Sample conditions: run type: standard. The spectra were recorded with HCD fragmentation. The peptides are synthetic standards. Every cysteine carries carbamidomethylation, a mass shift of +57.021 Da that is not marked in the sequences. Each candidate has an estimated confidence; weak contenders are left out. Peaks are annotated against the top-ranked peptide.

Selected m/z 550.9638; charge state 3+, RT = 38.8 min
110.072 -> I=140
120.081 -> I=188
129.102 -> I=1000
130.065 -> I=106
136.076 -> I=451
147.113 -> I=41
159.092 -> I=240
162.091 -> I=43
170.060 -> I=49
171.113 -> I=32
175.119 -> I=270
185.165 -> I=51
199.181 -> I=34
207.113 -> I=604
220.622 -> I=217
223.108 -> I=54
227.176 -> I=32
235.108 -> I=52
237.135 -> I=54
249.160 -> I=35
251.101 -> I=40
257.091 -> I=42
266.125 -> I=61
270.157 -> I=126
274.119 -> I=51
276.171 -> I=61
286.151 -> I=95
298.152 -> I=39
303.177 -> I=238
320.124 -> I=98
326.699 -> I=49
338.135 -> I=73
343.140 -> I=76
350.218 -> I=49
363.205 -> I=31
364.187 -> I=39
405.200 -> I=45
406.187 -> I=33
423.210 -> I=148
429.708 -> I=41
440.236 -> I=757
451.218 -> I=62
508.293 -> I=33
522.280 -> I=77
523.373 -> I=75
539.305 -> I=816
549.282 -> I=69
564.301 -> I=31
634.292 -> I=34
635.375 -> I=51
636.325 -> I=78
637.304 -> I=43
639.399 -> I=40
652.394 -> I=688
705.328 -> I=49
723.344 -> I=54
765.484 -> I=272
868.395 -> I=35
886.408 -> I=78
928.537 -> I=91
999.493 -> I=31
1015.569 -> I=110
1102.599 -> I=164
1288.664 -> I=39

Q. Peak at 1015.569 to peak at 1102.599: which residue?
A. Spacing 87.030 -> serine (S), residue mass 87.032.

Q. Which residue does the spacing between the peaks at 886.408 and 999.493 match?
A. The gap is 113.085, which matches leucine or isoleucine (L/I), residue mass 113.084.

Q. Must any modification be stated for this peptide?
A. No, none to report.

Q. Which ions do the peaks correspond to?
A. y4 at 539.305, y3 at 440.236, y5 at 652.394, a2 at 207.113, Y immonium at 136.076, y1 at 175.119, W immonium at 159.092, y2 at 303.177, y3²⁺ at 220.622, F immonium at 120.081, y9 at 1102.599, y3-NH3 at 423.210, H immonium at 110.072, y4²⁺ at 270.157, y8 at 1015.569, int SSY-H2O at 320.124, y2-NH3 at 286.151, y7 at 928.537, b7 at 886.408, y4-NH3 at 522.280, int SSY at 338.135, b4 at 549.282, int SSYL at 451.218, int FK at 276.171, int HQ at 266.125, b6 at 723.344, int VH at 237.135, int SY-CO at 223.108, b2 at 235.108, int WS at 274.119, y5²⁺ at 326.699, b6-H2O at 705.328, int LVH at 350.218, int SY at 251.101, int SYL at 364.187, b7-H2O at 868.395, int LL-CO at 199.181, y8²⁺ at 508.293, int LL at 227.176, b8 at 999.493, b3 at 363.205

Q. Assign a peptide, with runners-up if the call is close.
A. {"SFKWSSYLLVHQR": "confident, 99%"}

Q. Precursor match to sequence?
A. Theory gives m/z 550.9632; the error is then +1.1 ppm.

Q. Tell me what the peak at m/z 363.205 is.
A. The ion at m/z 363.205 is b3, corresponding to the first 3 residues (SFK), charge 1+.

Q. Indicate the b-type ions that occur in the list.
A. b2, b3, b4, b6, b7 and b8.

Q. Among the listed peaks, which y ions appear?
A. y1, y2, y3, y4, y5, y7, y8 and y9.